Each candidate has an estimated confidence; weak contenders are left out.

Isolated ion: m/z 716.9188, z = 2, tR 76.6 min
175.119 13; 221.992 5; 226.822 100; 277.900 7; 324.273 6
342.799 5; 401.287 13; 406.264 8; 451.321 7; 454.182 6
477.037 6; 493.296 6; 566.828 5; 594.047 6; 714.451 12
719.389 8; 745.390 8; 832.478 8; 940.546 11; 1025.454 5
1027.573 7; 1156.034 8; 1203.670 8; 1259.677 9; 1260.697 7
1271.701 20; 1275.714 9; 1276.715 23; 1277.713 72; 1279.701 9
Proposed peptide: [+304.2071]-TSPELAELLR (near certain, 99%)
Formula: C57[13C]7H110N14[15N]2O20
Calculated monoisotopic mass: 1431.8258 Da
Precursor error: -1.9 ppm
Bond coverage: 6 of 9
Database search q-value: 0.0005
Fragment assignments:
y(3): 401.287
y(1): 175.119
y(6): 714.451
y(8): 940.546
b(1): 406.264
b(5): 832.478
b(4): 719.389
y(9): 1027.573
b(2): 493.296

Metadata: Enzymatic digestion was performed using trypsin. Data acquired on Orbitrap Fusion Lumos.